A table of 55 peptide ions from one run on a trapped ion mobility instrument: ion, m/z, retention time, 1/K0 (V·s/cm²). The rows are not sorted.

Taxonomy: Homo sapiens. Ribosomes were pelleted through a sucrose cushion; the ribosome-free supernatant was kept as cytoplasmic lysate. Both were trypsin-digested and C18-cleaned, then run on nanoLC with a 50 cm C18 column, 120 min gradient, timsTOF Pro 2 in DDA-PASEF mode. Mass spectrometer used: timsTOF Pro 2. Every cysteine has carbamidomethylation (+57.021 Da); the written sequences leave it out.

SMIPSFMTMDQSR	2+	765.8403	84.2	1.014
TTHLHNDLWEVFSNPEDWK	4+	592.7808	89.1	0.866
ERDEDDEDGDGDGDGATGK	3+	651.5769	9.0	0.786
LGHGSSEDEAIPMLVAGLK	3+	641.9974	83.0	0.827
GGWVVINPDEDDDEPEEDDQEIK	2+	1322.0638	76.2	1.291
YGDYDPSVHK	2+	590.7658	20.1	0.880
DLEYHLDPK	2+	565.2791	42.2	0.883
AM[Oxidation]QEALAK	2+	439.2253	11.6	0.795
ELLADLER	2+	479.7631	59.3	0.863
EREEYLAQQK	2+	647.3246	15.4	0.916
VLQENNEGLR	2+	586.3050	24.2	0.874
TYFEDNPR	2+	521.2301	28.1	0.877
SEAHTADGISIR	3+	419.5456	25.1	0.763
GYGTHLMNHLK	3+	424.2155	25.8	0.724
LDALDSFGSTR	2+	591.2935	58.7	0.899
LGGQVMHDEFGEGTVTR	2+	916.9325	48.7	1.085
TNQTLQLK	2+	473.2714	26.7	0.806
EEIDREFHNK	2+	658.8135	16.1	0.918
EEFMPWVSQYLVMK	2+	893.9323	104.5	1.115
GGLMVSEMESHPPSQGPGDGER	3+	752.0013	49.7	0.891
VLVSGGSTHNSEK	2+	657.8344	10.9	0.982
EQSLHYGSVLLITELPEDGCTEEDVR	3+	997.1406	90.4	1.028
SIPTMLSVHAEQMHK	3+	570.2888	51.1	0.823
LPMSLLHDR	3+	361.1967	51.2	0.706
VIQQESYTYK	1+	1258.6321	28.1	1.544
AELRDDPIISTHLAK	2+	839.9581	48.3	1.067
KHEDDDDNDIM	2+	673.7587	18.0	0.927
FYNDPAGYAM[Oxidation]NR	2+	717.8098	40.4	0.971
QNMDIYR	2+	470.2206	29.1	0.798
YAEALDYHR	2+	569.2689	27.4	0.899
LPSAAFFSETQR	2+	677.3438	68.1	0.974
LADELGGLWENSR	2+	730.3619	75.5	0.985
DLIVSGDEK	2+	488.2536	35.3	0.818
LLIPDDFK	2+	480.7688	74.6	0.831
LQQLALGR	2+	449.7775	42.4	0.802
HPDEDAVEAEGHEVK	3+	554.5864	19.2	0.854
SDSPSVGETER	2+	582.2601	15.2	0.874
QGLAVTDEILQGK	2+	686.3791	70.8	0.974
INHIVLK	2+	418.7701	23.9	0.764
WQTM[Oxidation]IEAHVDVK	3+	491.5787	49.2	0.789
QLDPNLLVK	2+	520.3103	62.6	0.893
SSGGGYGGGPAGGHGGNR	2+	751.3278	9.0	0.960
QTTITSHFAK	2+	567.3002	22.7	0.893
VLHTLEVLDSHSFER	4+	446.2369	62.0	0.793
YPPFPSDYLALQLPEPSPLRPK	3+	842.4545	103.8	1.053
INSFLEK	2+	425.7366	39.3	0.763
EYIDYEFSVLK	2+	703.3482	83.9	0.987
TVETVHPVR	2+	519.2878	16.4	0.856
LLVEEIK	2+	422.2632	51.9	0.798
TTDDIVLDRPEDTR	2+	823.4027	41.1	1.069
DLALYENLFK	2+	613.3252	97.7	0.914
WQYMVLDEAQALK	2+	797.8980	85.5	1.053
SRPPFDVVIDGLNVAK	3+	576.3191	86.3	0.784
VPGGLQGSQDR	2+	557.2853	19.2	0.868
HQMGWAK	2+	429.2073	14.1	0.770